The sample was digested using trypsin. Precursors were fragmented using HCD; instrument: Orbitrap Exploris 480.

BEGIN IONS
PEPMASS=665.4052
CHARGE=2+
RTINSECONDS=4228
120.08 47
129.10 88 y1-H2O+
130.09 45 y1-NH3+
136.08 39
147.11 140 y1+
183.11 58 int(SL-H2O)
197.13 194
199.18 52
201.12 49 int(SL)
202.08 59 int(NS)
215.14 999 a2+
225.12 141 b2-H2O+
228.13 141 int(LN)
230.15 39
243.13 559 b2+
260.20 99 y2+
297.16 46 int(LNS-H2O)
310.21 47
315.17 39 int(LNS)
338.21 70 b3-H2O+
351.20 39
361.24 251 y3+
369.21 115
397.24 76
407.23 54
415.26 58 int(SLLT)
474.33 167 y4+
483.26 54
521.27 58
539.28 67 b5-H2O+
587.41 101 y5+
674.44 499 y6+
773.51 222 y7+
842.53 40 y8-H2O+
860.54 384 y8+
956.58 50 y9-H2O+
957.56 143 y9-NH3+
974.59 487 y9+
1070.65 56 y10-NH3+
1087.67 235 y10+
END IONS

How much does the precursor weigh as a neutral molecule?
1328.796 Da, the result of (m/z minus 1.00728) times 2.

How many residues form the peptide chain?
It has 12 residues.

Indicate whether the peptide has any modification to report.
Modifications to report: none.

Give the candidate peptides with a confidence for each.
ELLNSVSLLTLK [firm]

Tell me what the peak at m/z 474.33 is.
m/z 474.33: y4+, the last 4 residues (LTLK), charge 1+.

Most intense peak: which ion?
m/z: 215.14 | Ion: a2+ | Description: the first 2 residues (EL), charge 1+, minus CO

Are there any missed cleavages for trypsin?
It has none.